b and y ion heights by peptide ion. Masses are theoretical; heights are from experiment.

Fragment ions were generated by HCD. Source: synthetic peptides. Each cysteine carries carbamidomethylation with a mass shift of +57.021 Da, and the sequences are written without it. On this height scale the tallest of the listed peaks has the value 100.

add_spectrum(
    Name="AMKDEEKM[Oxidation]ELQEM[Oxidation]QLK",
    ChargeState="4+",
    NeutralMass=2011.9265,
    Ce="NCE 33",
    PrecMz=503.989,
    peaks=[(147.113, 44, "y1"), (203.085, 20, "b2"), (260.197, 25, "y2"), (268.149, 2, "y4^2+"), (327.146, 3, "b8^3+"), (331.180, 4, "b3"), (332.670, 1, "y5^2+"), (370.160, 7, "b9^3+"), (388.255, 17, "y3"), (396.700, 3, "y6^2+"), (407.855, 1, "b10^3+"), (416.697, 2, "b7^2+"), (490.215, 12, "b8^2+"), (493.555, 2, "b12^3+"), (535.291, 47, "y4"), (554.736, 100, "b9^2+"), (575.249, 14, "b5"), (585.253, 3, "b14^3+"), (604.290, 3, "y14^3+"), (611.278, 34, "b10^2+"), (655.328, 2, "y10^2+"), (664.333, 79, "y5"), (675.307, 6, "b11^2+"), (704.292, 19, "b6"), (739.829, 4, "b12^2+"), (784.371, 2, "y12^2+"), (792.392, 23, "y6"), (813.346, 2, "b13^2+"), (832.387, 17, "b7"), (841.884, 2, "y13^2+"), (877.376, 2, "b14^2+"), (979.422, 2, "b8"), (1108.465, 2, "b9")]
)

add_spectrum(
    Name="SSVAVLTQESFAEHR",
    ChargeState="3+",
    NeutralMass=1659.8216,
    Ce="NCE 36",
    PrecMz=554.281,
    peaks=[(175.071, 44, "b2"), (175.119, 40, "y1"), (274.140, 36, "b3"), (312.178, 69, "y2"), (330.167, 5, "y5^2+"), (345.177, 26, "b4"), (373.683, 4, "y6^2+"), (438.204, 4, "y7^2+"), (441.220, 25, "y3"), (444.245, 6, "b5"), (502.233, 7, "y8^2+"), (512.258, 48, "y4"), (552.757, 29, "y9^2+"), (557.329, 2, "b6"), (609.299, 15, "y10^2+"), (658.833, 4, "y11^2+"), (659.326, 42, "y5"), (694.352, 8, "y12^2+"), (746.358, 100, "y6"), (875.401, 97, "y7"), (1003.459, 57, "y8"), (1104.507, 75, "y9"), (1217.591, 25, "y10"), (1316.659, 2, "y11")]
)

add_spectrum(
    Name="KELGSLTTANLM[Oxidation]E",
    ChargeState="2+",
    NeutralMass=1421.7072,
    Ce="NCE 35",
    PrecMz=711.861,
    peaks=[(148.060, 9, "y1"), (258.145, 11, "b2"), (295.096, 100, "y2"), (371.229, 17, "b3"), (408.180, 16, "y3"), (428.250, 6, "b4"), (451.253, 2, "b9^2+"), (508.275, 5, "b10^2+"), (515.282, 8, "b5"), (522.223, 2, "y4"), (564.817, 9, "b11^2+"), (628.366, 13, "b6"), (729.414, 10, "b7"), (830.462, 9, "b8"), (901.499, 12, "b9"), (1015.542, 30, "b10"), (1128.626, 8, "b11")]
)

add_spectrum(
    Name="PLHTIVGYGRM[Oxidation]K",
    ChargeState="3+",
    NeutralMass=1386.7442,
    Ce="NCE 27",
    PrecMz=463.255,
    peaks=[(147.113, 6, "y1"), (211.144, 19, "b2"), (225.129, 2, "b4^2+"), (254.139, 2, "y4^2+"), (281.671, 10, "b5^2+"), (331.205, 5, "b6^2+"), (335.671, 7, "y5^2+"), (348.203, 11, "b3"), (359.716, 1, "b7^2+"), (364.181, 13, "y6^2+"), (413.716, 19, "y7^2+"), (449.251, 18, "b4"), (450.249, 4, "y3"), (470.258, 5, "y8^2+"), (507.271, 18, "y4"), (520.781, 32, "y9^2+"), (562.335, 16, "b5"), (589.311, 100, "y10^2+"), (645.853, 24, "y11^2+"), (661.403, 3, "b6"), (670.334, 10, "y5"), (718.425, 7, "b7"), (727.356, 45, "y6"), (826.424, 20, "y7"), (939.508, 5, "y8"), (1040.556, 4, "y9")]
)

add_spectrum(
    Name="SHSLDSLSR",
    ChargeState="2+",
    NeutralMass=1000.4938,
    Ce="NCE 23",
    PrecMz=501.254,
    peaks=[(175.119, 2, "y1"), (225.098, 95, "b2"), (262.151, 1, "y2"), (312.130, 13, "b3"), (425.214, 4, "b4"), (457.738, 20, "y8^2+"), (462.267, 13, "y4"), (540.241, 7, "b5"), (577.294, 12, "y5"), (690.378, 20, "y6"), (777.410, 100, "y7")]
)

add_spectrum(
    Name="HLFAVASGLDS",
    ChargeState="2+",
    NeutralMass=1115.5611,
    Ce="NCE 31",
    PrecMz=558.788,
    peaks=[(106.050, 45, "y1"), (221.077, 100, "y2"), (251.150, 32, "b2"), (284.666, 5, "b5^2+"), (320.184, 13, "b6^2+"), (334.161, 6, "y3"), (398.219, 16, "b3"), (469.256, 38, "b4"), (478.214, 6, "y5"), (568.324, 62, "b5"), (639.361, 50, "b6"), (719.357, 9, "y8"), (726.393, 20, "b7"), (783.415, 94, "b8"), (896.499, 31, "b9"), (1011.526, 12, "b10")]
)

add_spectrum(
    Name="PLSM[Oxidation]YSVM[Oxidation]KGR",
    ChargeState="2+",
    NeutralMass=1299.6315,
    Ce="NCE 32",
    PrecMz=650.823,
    peaks=[(175.119, 37, "y1"), (211.144, 83, "b2"), (232.140, 23, "y2"), (298.176, 43, "b3"), (360.235, 20, "y3"), (428.721, 11, "y7^2+"), (445.212, 20, "b4"), (507.271, 17, "y4"), (545.755, 100, "y9^2+"), (602.297, 57, "y10^2+"), (606.339, 20, "y5"), (608.275, 14, "b5"), (693.371, 60, "y6"), (856.435, 66, "y7"), (1003.470, 14, "y8"), (1090.502, 63, "y9"), (1126.527, 9, "b10"), (1203.586, 20, "y10")]
)